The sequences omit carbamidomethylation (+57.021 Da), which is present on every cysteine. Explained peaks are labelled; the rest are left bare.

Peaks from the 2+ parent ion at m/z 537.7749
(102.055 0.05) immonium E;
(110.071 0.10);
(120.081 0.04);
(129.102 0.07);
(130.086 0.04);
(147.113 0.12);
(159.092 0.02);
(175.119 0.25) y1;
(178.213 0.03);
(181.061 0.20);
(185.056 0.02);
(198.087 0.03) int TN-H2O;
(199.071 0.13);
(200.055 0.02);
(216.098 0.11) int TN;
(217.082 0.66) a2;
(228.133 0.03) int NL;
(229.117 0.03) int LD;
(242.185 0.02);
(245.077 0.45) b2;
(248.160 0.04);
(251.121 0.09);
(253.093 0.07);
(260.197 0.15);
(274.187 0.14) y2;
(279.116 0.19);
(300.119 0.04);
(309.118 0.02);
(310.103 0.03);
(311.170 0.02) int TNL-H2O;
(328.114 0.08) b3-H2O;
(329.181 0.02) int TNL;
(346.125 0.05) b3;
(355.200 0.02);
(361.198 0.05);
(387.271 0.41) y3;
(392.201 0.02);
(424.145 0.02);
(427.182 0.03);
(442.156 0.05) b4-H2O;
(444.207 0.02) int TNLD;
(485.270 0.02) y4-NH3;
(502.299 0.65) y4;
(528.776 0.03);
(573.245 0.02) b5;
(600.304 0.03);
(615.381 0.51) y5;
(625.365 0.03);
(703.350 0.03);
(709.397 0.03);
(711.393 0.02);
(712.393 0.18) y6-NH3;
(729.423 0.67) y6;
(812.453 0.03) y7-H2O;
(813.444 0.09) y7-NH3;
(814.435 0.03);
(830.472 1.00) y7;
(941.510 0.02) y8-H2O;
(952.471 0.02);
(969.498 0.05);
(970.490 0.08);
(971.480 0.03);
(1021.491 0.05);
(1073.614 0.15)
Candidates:
- DETNLDLVR	confident, 99%
Mass error: -0.1 ppm | Share of listed intensity explained: 72% | Neutral mass: 1073.535 Da | Stretches of unproven order: D1-E2

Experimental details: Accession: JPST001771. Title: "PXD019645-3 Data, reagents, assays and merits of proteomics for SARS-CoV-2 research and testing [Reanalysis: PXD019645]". The sample: material: cells. Proteins were subjected to digestion with trypsin. MS instrument: Orbitrap Fusion Lumos.